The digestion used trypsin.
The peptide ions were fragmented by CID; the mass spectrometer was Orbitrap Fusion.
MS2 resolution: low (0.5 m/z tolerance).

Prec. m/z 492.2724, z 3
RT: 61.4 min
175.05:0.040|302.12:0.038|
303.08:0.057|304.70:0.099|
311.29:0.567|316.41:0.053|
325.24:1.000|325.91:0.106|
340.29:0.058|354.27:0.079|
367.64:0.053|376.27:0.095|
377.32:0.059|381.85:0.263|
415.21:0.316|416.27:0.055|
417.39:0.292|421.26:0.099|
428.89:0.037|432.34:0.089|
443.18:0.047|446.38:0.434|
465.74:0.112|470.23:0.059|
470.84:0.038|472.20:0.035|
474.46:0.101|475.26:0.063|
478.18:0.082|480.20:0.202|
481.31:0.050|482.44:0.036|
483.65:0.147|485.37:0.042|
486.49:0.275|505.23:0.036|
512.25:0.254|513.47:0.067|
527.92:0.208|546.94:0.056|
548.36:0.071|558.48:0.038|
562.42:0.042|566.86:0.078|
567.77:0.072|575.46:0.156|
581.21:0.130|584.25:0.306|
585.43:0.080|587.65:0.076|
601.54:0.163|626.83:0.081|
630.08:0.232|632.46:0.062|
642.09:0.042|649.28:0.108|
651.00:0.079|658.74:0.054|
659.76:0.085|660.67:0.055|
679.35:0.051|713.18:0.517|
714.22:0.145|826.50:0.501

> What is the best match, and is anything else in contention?
[+229.1629]-AGGPHLEYFVR
Conf.: 99%
Alternative assignments: nothing close

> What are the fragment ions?
y1 (175.05) | b5++ (325.24) | b6++ (381.85) | b3 (415.21) | b3 iso1 (416.27) | y3 (421.26) | b7++ (446.38) | parent-H2O+++ (486.49) | b4 (512.25) | b8++ (527.92) | y4 (584.25) | y4 iso1 (585.43) | b9++ (601.54) | b5 (649.28) | b10++ (651.00) | y5 (713.18) | y5 iso1 (714.22) | y6 (826.50)

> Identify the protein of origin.
Tyrosine 3-monooxygenase (TH, P07101), residues 154 to 164.

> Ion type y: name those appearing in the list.
y1, y3, y4, y5 and y6.

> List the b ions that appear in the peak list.
b3, b4, b5, b6, b7, b8, b9 and b10.